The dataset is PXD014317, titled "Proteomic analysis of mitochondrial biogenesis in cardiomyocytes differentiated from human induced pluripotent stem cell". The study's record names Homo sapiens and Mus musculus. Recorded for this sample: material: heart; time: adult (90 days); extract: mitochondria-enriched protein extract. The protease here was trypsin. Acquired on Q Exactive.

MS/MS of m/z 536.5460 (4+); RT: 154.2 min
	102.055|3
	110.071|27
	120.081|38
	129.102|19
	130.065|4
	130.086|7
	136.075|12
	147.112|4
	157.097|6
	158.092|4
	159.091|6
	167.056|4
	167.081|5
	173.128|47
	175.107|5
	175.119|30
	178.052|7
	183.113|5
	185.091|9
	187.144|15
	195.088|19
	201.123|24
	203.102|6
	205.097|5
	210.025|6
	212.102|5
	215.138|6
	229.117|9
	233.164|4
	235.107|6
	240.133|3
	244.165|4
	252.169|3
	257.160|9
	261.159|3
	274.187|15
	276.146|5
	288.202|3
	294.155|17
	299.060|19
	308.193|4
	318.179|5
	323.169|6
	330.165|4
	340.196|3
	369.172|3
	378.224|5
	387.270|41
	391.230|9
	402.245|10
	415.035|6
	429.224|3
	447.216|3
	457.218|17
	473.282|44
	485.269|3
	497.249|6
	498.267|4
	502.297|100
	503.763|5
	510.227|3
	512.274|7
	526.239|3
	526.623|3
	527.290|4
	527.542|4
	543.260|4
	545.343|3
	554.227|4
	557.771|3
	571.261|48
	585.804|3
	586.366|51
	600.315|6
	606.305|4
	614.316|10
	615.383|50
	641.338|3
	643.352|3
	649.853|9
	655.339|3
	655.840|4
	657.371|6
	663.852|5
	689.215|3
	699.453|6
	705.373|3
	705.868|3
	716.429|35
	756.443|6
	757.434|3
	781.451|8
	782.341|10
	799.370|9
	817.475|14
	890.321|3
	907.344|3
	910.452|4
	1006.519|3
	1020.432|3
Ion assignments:
- y1+, 175.119
- y2+, 274.187
- y3+, 387.270
- y4+, 502.297
- y5+, 615.383
- y5++, 308.193
- y6+, 716.429
- y7+, 817.475
- b2+, 195.088
- b3+, 294.155
- b4+, 457.218
- b5+, 571.261
- b8+, 910.452
- b9++, 512.274
- b10++, 585.804
- b11++, 614.316
- b12++, 663.852
- y1-NH3+, 158.092
- y2-NH3+, 257.160
- y4-NH3+, 485.269
- b3-H2O+, 276.146
- b8-NH3++, 447.216
- b9-NH3++, 503.763
- b12-NH3++, 655.339
- b13-H2O++, 705.373
- a4+, 429.224
- GV-CO internal, 129.102
- GV internal, 157.097
- TT-CO internal, 175.107
- TT-H2O internal, 185.091
- TL-CO internal, 187.144
- TT internal, 203.102
- FG internal, 205.097
- NP internal, 212.102
- TL internal, 215.138
- LD internal, 229.117
- IF-CO internal, 233.164
- IF internal, 261.159
- IFG internal, 318.179
- TLD internal, 330.165
- PNK internal, 340.196
- PNKIFG internal, 657.371
- H immonium, 110.071
- F immonium, 120.081
- Y immonium, 136.075
- b12-NH3++ 13C, 655.840
- b13-H2O++ 13C, 705.868
Proposed peptides: {"HGVYNPNKIFGVTTLDIVR": 0.99}
Molecular formula: C98H155N27O27 | Calculated mass: 2142.1586 Da | Precursor error: -1.7 ppm | Backbone bonds with an ion: 15 of 18 | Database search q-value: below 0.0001 | Observed mass: 2142.155 Da | Order not fixed by the main ion series: H1-G2, P6-K8
Apparently also in the isolation window: SLNSEM(+15.99)DNILANLR, 3+, precursor 535.93. Ions: b2+ 201.123, y2+ 288.202, y3+ 402.245, y4+ 473.282, y5+ 586.366, y6+ 699.453, b8+ 907.344, b9+ 1020.432